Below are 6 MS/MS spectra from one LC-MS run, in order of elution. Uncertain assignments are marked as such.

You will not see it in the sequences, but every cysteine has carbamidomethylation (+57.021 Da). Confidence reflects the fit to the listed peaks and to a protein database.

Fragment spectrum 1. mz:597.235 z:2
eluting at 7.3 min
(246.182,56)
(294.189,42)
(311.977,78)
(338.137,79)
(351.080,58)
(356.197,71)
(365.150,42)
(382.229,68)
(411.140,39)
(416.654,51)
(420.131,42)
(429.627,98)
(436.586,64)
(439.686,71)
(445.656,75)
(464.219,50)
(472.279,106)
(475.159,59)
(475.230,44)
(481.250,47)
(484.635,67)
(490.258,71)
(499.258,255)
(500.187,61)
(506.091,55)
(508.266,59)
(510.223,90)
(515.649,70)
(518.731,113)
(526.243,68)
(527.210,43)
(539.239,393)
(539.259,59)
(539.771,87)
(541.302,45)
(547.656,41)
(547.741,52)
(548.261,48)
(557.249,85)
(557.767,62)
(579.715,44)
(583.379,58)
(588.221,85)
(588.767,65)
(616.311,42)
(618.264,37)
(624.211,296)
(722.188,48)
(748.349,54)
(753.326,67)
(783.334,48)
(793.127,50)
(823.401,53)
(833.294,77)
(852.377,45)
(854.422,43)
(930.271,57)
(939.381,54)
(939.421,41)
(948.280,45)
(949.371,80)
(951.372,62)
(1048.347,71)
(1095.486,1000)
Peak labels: 246.182 [y2 +VK], 472.279 [y4 +PE], 783.334 [y7 +GSS(ph)], 411.140 [b3 +S(ph)RS], 722.188 [b6 +GSS(ph)], 948.280 [b8 +PE], 541.302 [y5-H3PO4], 624.211 [b6-H3PO4], 930.271 [b8-H2O], 949.371 [b9-H3PO4], 588.221 [precursor-H2O++]
Putative IDs: {"S(ph)RSGSS(ph)PEVK": 0.45, "SRS(ph)GSS(ph)PEVK": 0.30, "SRSGS(ph)S(ph)PEVK": 0.10}
Localization is not certain.

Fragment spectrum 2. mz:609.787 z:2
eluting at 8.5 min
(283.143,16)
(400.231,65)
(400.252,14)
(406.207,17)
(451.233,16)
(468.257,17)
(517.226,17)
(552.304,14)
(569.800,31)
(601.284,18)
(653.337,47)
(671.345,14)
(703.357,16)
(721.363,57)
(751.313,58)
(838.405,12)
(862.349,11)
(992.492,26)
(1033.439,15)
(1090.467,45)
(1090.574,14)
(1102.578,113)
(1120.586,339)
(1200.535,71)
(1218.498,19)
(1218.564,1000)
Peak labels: 400.231 [y3 +PQR], 751.313 [y6 +PSS(ph)], 1033.439 [y9 +PGQ], 517.226 [y9++], 1090.467 [y10 +G], 468.257 [b5], 653.337 [y6-H3PO4], 862.349 [y7-NH3], 992.492 [y10-H3PO4], 451.233 [b5-NH3], 721.363 [b8-H3PO4], 1218.564 [precursor]
Putative IDs: {"KGPGQPSS(ph)PQR": 0.85, "KGPGQPS(ph)SPQR": 0.10}
Localization is not certain.

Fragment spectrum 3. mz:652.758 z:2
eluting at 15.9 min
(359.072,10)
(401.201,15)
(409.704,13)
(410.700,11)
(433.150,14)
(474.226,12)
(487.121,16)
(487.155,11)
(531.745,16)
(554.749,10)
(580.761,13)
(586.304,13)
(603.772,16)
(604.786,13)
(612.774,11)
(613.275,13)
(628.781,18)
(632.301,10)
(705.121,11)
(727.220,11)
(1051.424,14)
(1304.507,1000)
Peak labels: 632.301 [y5], 409.704 [y6++ +W], 474.226 [y7++ +E], 487.121 [b3 +Y(ph)NE], 727.220 [b5-NH3], 603.772 [precursor-H3PO4++], 1304.507 [precursor]
Putative IDs: {"Y(ph)NEWADDRR": 0.90}

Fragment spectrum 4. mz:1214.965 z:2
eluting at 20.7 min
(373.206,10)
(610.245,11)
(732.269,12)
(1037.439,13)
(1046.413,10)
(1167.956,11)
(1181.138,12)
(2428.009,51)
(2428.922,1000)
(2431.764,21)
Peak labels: 373.206 [y3 +EPK], 1046.413 [y9], 2428.922 [precursor]
Putative IDs: {"IY(ph)YSEETSSDQGNEDEEEPK": 0.15, "IYY(ph)SEETSSDQGNEDEEEPK": 0.15, "IYYSEETSS(ph)DQGNEDEEEPK": 0.10, "IYYSEETS(ph)SDQGNEDEEEPK": 0.05}
Localization is not certain.

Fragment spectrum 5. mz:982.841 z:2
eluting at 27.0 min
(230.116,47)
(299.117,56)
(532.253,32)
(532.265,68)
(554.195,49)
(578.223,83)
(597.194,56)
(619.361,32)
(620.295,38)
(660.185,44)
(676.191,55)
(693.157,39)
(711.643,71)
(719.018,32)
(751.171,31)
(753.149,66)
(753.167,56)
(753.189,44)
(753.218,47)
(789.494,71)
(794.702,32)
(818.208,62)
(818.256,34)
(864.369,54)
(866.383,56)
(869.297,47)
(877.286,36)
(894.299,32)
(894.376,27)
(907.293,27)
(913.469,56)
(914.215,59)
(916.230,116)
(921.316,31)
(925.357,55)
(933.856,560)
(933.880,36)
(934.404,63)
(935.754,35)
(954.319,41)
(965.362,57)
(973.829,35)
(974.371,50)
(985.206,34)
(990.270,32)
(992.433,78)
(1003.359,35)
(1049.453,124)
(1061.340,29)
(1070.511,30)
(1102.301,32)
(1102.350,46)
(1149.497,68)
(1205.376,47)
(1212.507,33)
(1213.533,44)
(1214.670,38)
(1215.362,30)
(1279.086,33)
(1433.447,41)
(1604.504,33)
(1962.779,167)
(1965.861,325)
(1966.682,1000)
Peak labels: 532.265 [y5], 864.369 [y9], 992.433 [y10 +Q], 1049.453 [y11 +G], 1212.507 [y12 +Y], 954.319 [y19++], 753.167 [b8], 916.230 [b9 +Y], 1215.362 [b13], 1433.447 [b15 +MS], 1604.504 [b18 +GGG], 818.256 [b9-H3PO4], 933.856 [precursor-H3PO4++], 973.829 [precursor-H2O++]
Putative IDs: {"GGGGS(ph)GGY(ph)YGQGGMSGGGWR": 0.90}

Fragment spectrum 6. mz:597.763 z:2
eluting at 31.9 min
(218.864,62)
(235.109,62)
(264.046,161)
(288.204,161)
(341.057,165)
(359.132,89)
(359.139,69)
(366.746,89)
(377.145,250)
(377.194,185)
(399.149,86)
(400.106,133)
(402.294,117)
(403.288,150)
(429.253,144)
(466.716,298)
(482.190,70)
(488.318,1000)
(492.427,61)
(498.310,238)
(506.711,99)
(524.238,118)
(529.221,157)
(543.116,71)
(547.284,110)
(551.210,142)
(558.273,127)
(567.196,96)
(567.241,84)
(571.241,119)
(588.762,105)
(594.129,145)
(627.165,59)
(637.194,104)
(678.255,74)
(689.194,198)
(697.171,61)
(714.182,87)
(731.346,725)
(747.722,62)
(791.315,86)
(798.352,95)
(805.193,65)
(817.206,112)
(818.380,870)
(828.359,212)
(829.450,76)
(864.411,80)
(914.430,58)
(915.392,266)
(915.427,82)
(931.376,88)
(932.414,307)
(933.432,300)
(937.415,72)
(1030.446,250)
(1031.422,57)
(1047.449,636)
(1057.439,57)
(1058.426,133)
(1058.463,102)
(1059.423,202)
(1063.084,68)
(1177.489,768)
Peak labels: 288.204 [y2 +LR], 488.318 [y4 +SL], 731.346 [y5 +Y(ph)], 818.380 [y6 +S], 932.414 [y7 +N], 466.716 [y7++], 1047.449 [y8 +D], 377.145 [b3 +FDN], 915.392 [y7-NH3], 359.132 [b3-H2O], 689.194 [b5-H2O], 235.109 [a2], 588.762 [precursor-H2O++]
Putative IDs: {"FDNSY(ph)SLLR": 0.99}

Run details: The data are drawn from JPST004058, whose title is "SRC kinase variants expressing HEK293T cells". Organism: Homo sapiens. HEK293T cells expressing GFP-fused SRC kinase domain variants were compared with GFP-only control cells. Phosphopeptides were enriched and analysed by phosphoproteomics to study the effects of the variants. Sample details: strain: HEK293T; material: cell lysate; extract: TiO2 phosphopeptide enrichment. Enzymatic digestion was performed using trypsin.